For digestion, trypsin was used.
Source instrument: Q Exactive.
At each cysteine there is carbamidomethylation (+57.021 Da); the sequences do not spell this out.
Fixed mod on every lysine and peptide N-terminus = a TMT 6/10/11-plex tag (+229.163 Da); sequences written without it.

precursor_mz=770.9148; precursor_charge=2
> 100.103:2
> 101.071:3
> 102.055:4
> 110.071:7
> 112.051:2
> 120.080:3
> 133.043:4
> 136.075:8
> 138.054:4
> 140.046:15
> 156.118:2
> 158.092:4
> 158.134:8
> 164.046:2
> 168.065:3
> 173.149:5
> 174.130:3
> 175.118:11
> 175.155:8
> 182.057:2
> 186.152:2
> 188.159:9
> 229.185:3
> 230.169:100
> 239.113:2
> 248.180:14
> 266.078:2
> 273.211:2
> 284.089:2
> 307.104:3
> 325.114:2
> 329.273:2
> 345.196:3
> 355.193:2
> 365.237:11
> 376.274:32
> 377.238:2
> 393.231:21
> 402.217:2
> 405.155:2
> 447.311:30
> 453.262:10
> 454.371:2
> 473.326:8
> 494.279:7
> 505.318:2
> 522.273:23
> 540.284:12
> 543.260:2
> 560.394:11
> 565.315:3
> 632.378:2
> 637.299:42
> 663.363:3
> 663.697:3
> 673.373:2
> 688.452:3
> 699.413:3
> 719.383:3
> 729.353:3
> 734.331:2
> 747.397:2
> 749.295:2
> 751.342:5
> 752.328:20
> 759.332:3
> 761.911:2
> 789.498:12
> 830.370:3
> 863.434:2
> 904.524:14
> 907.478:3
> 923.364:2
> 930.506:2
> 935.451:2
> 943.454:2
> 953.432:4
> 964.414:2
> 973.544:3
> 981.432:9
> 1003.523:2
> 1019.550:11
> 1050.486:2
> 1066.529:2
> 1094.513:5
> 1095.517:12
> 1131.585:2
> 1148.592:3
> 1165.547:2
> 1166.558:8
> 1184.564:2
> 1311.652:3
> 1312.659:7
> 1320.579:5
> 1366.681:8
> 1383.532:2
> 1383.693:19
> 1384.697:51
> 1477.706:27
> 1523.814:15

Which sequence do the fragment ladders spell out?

The neutral mass is 1539.815 Da for the 2+ precursor at m/z 770.9148.

For the y series, read from the C-terminus and start from water plus a proton (19.018):
y1 376.274: +357.256 = K(+229.16)
y2 447.311: +71.037 = A
y3 560.394: +113.083 = L/I
y4 688.452: +128.058 = Q
y5 789.498: +101.046 = T
y6 904.524: +115.026 = D
y7 1019.550: +115.026 = a gap consistent with D
y8 1148.592: +129.042 = E
Spacing between the final y ion and MH+: 392.23 = Y with the terminal +229.16

The b ions, taken from the N-terminus, build up from a proton (1.007):
b1 393.231: +392.224 = Y with the terminal +229.16
b2 522.273: +129.042 = E
b3 637.299: +115.026 = a gap consistent with D
b4 752.328: +115.029 = D
b6 981.432: +229.104 = a gap that may be Q + T (this step gives no order)
b7 1094.513: +113.081 = L/I
b8 1165.547: +71.034 = A
Last b -> MH+ - H2O (whole peptide): 357.26 = K(+229.16)

So far the sequence reads YE[115.026]DTQLAK, with masses in place of the unread parts. L stands for leucine or isoleucine, which have the same mass.

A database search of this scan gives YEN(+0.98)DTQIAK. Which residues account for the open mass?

115.026 = N(+0.98) (calculated 115.027)
Calculated mass 1539.819 Da; observed 1539.815 Da.

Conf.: 99%
Explained peaks:
m/z 230.17: intact tag
m/z 637.30: b3
m/z 376.27: y1
m/z 447.31: y2
m/z 522.27: b2
m/z 393.23: b1
m/z 752.33: b4
m/z 904.52: y6
m/z 789.50: y5
m/z 365.24: a1
m/z 560.39: y3
m/z 1019.55: y7
m/z 981.43: b6
m/z 136.08: immonium Y
m/z 494.28: a2
m/z 1094.51: b7
m/z 953.43: a6
m/z 102.06: immonium E
m/z 688.45: y4
m/z 1148.59: y8
m/z 101.07: immonium Q
m/z 1165.55: b8
m/z 761.91: p-H2O(2+)